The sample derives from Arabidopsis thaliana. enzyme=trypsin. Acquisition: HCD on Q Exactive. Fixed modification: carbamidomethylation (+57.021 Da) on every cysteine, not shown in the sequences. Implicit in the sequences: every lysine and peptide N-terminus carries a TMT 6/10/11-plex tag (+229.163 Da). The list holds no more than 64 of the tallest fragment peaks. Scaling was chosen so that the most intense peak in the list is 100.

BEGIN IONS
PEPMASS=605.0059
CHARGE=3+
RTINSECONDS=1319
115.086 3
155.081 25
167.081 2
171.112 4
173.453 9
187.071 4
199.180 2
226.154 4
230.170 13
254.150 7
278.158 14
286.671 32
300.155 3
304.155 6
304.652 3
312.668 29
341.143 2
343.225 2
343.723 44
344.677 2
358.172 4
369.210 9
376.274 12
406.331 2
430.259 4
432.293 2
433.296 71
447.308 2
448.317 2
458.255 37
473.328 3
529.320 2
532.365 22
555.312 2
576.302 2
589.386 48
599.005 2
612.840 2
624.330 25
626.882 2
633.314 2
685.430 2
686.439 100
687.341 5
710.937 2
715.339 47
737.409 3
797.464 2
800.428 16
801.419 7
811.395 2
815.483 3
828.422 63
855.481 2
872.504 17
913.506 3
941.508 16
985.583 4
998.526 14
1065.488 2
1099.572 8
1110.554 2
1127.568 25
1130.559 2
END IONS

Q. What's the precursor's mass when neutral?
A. First m/z − 1.00728, then × 3: 1811.996 Da.

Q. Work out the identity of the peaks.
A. 376.274 [y1 +K] | 433.296 [y2 +G] | 532.365 [y3 +V] | 589.386 [y4 +G] | 686.439 [y5 +P] | 343.723 [y5²⁺] | 815.483 [y6 +E] | 872.504 [y7 +G] | 985.583 [y8 +I] | 458.255 [b2 +NN] | 555.312 [b3 +P] | 715.339 [b4 +C] | 828.422 [b5 +L] | 941.508 [b6 +I] | 998.526 [b7 +G] | 1127.568 [b8 +E] | 797.464 [y6-H2O] | 855.481 [y7-NH3] | 811.395 [b5-NH3] | 1110.554 [b8-NH3] | 430.259 [a2] | 687.341 [a4] | 800.428 [a5] | 913.506 [a6] | 1099.572 [a8] | 599.005 [prec-H2O³⁺] | 155.081 [internal PG] | 171.112 [internal IG] | 187.071 [internal GE] | 254.150 [internal PGV] | 300.155 [internal IGE] | 341.143 [internal GEPG] | 230.170 [cleaved tag]

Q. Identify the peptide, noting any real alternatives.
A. NNPCLIGEPGVGK (prob. 0.99)

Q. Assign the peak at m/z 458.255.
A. mz=458.255; ion=b2; description=the first 2 residues (NN), charge 1+

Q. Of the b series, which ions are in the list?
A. b2, b3, b4, b5, b6, b7 and b8.

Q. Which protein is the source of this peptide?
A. Chaperone protein ClpC1, chloroplastic (CLPC1, Q9FI56), residues 296 to 308 (not unique: other genes encoding it, 4).